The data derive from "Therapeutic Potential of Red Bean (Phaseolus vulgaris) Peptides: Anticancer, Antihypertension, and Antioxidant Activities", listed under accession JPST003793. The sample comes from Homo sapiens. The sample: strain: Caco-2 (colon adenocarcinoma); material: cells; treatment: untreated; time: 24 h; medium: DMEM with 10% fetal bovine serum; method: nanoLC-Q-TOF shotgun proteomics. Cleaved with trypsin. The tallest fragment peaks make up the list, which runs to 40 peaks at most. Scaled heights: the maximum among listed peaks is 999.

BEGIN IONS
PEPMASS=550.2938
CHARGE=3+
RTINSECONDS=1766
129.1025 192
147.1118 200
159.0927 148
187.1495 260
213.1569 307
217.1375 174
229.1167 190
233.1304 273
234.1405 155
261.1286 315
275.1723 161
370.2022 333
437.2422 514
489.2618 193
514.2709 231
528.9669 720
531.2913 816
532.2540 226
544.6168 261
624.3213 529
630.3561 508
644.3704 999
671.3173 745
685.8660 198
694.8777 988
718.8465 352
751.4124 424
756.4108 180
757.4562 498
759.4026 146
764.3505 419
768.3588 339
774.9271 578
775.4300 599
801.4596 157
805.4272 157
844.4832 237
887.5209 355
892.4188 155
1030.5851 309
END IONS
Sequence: M(ox)LETKWSLLQQQK
Assignment confidence: near certain, 99%
Intensity explained: 45%
Bonds covered: 9 of 12
Taxon: Homo sapiens
Peak annotations:
644.3704  y5
694.8777  y11++
531.2913  y4
630.3561  y10++
757.4562  y6
751.4124  y12++
261.1286  b2
233.1304  a2
544.6168  parent-NH3+++
844.4832  y7
514.2709  y4-NH3
147.1118  y1
685.8660  y11-H2O++
129.1025  y1-H2O
275.1723  y2
892.4188  b7
159.0927  imm. W